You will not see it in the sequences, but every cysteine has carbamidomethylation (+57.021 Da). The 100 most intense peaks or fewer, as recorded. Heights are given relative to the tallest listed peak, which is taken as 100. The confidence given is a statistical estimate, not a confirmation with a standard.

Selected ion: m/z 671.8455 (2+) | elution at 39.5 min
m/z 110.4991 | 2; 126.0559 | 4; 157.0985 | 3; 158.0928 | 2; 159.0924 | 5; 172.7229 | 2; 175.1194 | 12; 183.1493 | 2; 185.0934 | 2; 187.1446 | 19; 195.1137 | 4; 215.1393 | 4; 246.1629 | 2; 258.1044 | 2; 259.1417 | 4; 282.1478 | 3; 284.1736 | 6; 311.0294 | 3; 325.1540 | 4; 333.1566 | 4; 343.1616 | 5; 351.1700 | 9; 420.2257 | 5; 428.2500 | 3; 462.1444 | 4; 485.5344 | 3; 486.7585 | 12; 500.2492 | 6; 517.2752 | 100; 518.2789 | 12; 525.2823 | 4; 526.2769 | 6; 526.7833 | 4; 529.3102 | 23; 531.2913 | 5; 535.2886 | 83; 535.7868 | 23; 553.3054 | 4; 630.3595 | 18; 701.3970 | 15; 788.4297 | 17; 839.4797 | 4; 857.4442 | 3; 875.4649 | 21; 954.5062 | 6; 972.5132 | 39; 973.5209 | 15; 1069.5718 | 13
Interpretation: CLPPSSALPSGTR
How sure: 99%
Could also be: nothing close
Modified residues: only the fixed ones | Calculated mass: 1341.6711 Da | Share of listed intensity explained: 79% | Organism: Homo sapiens
Peak identities:
internal PS-CO 157.10
y1-NH3+ 158.09
y1+ 175.12
internal PS 185.09
internal PP 195.11
y2-NH3+ 259.14
internal PPS 282.15
internal PSSA 343.16
y4+ 420.23
y10++ 486.76
y5-NH3+ 500.25
y5+ 517.28
y5+ iso1 518.28
y11-H2O++ 526.28
y11-H2O++ iso1 526.78
y11++ 535.29
y11++ iso1 535.79
y6+ 630.36
y7+ 701.40
y8+ 788.43
y9-H2O+ 857.44
y9+ 875.46
y10-H2O+ 954.51
y10+ 972.51
y10+ iso1 973.52
y11+ 1069.57

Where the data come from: Material from Homo sapiens was analysed. Fragmentation | HCD.